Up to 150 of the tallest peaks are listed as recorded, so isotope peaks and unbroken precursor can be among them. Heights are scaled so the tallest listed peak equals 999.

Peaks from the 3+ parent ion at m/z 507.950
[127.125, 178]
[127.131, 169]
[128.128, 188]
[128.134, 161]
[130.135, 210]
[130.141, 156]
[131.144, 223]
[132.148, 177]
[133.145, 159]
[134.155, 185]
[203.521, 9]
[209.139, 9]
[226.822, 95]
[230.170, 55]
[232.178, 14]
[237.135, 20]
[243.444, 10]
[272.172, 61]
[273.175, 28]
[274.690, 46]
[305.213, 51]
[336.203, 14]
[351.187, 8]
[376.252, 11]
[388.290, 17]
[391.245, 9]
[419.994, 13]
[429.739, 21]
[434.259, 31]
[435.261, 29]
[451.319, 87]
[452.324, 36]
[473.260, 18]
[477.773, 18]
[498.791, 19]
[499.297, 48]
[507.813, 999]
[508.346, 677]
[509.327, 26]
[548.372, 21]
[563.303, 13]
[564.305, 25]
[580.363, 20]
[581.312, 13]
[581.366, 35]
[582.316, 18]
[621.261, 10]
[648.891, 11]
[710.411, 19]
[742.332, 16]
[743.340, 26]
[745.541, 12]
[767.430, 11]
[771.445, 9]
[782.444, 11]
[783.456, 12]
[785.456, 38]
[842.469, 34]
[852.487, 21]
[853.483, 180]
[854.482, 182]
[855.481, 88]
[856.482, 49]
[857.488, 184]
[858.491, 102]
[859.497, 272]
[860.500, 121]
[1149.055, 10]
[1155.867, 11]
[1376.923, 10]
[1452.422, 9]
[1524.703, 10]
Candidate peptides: {"VHVHVEEGSPK[TMTpro]": 0.80}
Observed mass: 1520.828 Da
What each peak is: 127.125 reporter | 127.131 reporter | 128.128 reporter | 128.134 reporter | 130.135 reporter | 130.141 reporter | 131.144 reporter | 132.148 reporter | 133.145 reporter | 134.155 reporter | 209.139 a2 | 237.135 b2 | 274.690 y2++ | 305.213 whole tag | 336.203 b3 | 351.187 b6++ | 451.319 y1 | 452.324 y1 iso1 | 473.260 b4 | 548.372 y2

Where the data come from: Protease for the digest: trypsin. Data were collected on Orbitrap Fusion Lumos.